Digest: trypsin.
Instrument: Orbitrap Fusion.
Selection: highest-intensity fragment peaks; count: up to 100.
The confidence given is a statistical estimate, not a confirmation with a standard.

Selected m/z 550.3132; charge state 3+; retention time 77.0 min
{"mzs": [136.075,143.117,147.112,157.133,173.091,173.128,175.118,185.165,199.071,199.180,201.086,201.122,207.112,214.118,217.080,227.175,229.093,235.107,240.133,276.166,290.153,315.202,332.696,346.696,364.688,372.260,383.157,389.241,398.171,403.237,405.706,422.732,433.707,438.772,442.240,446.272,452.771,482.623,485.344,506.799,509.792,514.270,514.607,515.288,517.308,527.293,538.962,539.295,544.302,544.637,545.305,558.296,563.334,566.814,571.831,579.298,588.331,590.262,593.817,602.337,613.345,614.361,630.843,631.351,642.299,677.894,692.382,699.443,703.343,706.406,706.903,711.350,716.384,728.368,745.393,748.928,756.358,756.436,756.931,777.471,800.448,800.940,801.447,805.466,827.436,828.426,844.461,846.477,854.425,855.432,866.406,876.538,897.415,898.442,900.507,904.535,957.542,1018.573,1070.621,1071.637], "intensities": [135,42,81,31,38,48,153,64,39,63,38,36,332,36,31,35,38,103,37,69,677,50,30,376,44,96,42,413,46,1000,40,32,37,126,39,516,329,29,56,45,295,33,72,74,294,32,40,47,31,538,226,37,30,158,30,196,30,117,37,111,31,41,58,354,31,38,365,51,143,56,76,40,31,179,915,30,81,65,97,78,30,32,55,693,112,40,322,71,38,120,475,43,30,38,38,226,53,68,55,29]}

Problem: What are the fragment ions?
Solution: y1 at 175.118, IL-CO internal at 199.180, VN internal at 214.118, IL internal at 227.175, NN internal at 229.093, y2 at 276.166, b5 2+ at 290.153, b6 2+ at 346.696, y7-NH3 2+ at 364.688, b7 2+ at 403.237, y8 2+ at 422.732, GRLD internal at 442.240, y4 at 446.272, b8 2+ at 452.771, b9 2+ at 509.792, y5 at 517.308, parent-NH3 3+ at 544.637, b10-NH3 2+ at 558.296, b10 2+ at 566.814, b5 at 579.298, b11-NH3 2+ at 593.817, b11 2+ at 602.337, y6-H2O at 613.345, b12 2+ at 630.843, y6 at 631.351, b6 at 692.382, y7-NH3 at 728.368, y7 at 745.393, y14 2+ at 756.436, y14 2+ iso1 at 756.931, a7 at 777.471, b7 at 805.466, y8-NH3 at 827.436, y8 at 844.461, a8 at 876.538, b8 at 904.535, y9 at 957.542, b9 at 1018.573, y10 at 1070.621

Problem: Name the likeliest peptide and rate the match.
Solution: HGRLDILVNNAGITR
Assignment confidence: 0.99
Next best: none

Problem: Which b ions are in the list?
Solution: b5, b6, b7, b8, b9, b10, b11 and b12.

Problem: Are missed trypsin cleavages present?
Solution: 1, on the C-terminal side of R3.

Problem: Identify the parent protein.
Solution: 3-oxoacyl-[acyl-carrier-protein] reductase (fabG, A0A3E2V8W5, Enterocloster citroniae), residues 80 to 94.